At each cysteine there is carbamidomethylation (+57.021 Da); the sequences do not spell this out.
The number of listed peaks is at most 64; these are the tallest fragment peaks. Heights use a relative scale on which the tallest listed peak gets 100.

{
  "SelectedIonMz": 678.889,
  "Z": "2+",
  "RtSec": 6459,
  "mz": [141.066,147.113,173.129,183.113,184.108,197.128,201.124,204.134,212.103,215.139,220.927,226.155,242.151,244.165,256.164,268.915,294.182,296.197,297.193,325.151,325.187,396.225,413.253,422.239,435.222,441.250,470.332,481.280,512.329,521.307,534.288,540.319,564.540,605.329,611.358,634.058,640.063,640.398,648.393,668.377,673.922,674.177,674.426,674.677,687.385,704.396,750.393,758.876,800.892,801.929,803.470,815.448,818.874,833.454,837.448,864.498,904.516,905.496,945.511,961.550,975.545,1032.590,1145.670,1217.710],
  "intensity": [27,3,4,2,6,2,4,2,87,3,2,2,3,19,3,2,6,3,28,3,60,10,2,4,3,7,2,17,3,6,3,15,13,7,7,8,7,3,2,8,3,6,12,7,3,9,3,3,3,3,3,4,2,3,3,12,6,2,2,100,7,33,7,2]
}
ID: (carb)-PAIAPPVFVFQK
How sure: 0.98
Modifications: carbamylation on the N-terminus
Elemental formula: C67H101N15O15
Cleavages seen: 9 of 11
From protein: Ran-binding protein 3 (RANBP3, Q9H6Z4)
Protein positions: 10-21
Species: Homo sapiens
Stretches of unproven order: P6-V7, F10-Q11
Ions assigned:
141.066 → b1
147.113 → y1
184.108 → a2
197.128 → int(PV)
212.103 → b2
256.164 → int(AIA)
294.182 → int(PPV)
297.193 → a3
325.187 → b3
396.225 → b4
422.239 → y3
441.250 → int(PPVF)
481.280 → y8(2+)
521.307 → y4
540.319 → int(PPVFV)
668.377 → y5
687.385 → int(PPVFVF)
864.498 → y7
961.550 → y8
1032.590 → y9
1145.670 → y10

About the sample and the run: Biological source: Homo sapiens. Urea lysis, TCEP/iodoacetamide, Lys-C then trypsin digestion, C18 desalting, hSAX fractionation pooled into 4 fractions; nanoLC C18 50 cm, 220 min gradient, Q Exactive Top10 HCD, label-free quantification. Conditions of this sample: strain: NB4; material: cells; medium: RPMI-1640; method: label-free nanoLC-MS/MS, Q Exactive, Top10 HCD. The sample was digested using trypsin. Fragmentation by HCD.